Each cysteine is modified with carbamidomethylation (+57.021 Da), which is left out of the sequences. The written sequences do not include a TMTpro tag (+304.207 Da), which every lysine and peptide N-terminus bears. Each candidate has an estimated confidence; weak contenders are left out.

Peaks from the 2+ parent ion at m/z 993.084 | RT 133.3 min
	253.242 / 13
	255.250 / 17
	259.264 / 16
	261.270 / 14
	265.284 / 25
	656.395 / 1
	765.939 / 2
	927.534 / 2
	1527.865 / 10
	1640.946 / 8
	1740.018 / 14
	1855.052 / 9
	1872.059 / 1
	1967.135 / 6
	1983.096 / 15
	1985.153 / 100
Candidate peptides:
1. GYSGKPITDIVNI [high]
Modifications: only the fixed ones; Monoisotopic mass: 1984.1490 Da; Intensity explained: 53%; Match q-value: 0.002; Precursor neutral mass: 1984.153 Da
Labelled peaks:
	253.242 / 13 ?
	255.250 / 17 ?
	259.264 / 16 ?
	261.270 / 14 ?
	265.284 / 25 ?
	656.395 / 1 b7(2+)
	765.939 / 2 ?
	927.534 / 2 b12(2+)
	1527.865 / 10 b9
	1640.946 / 8 b10
	1740.018 / 14 b11
	1855.052 / 9 ?
	1872.059 / 1 ?
	1967.135 / 6 ?
	1983.096 / 15 ?
	1985.153 / 100 precursor

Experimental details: The sample is from Cricetulus griseus. The sample: run type: fraction series; strain: CHO-K1 GS; material: cells; extract: tryptic peptides, high pH reversed-phase fraction; fraction: fraction 3. The peptides come from proteins digested with trypsin. The measurements were made on timsTOF Pro.